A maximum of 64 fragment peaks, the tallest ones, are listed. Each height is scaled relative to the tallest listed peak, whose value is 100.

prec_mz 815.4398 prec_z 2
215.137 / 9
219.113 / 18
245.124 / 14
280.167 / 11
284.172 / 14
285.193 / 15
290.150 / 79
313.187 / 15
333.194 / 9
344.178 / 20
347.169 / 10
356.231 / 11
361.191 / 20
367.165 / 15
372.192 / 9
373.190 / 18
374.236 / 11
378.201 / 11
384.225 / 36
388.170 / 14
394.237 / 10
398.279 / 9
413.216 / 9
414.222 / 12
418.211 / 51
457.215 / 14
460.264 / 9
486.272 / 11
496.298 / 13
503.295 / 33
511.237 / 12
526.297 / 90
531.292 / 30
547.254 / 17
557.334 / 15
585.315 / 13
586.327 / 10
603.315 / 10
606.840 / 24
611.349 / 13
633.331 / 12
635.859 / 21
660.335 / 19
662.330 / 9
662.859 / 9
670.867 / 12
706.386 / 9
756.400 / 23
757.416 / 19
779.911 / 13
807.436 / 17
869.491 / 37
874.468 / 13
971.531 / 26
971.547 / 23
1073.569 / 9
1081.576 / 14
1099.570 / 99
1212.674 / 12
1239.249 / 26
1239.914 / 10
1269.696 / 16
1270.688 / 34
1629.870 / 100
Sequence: AFAAGLETLMVIEHK
Estimated probability: 99%
PTMs: none; Theoretical neutral mass: 1628.8596 Da; Error: +3.3 ppm; Share of listed intensity explained: 58%; Backbone bonds with an ion: 12 of 14; Protein: 2-oxoacid ferredoxin oxidoreductase Vor (vor, A0A0H3CCR2); Observed mass: 1628.865 Da
Peak labels:
215.137 internal TL
219.113 b2
284.172 y2
290.150 b3
313.187 internal AAGL
333.194 a4
347.169 internal FAAG
361.191 b4
413.216 y3
418.211 b5
503.295 a6
526.297 y4
531.292 b6
606.840 y10^2+
660.335 b7
670.867 y12^2+
706.386 y13^2+
756.400 y6
779.911 y14^2+
869.491 y7
874.468 b9
1081.576 y9-H2O
1099.570 y9
1212.674 y10
1269.696 y11
1629.870 p

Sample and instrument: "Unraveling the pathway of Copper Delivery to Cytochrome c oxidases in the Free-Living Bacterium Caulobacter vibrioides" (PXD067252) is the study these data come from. The sample derives from Caulobacter vibrioides NA1000. The proteins underwent trypsin digestion. Spectra from timsTOF Pro.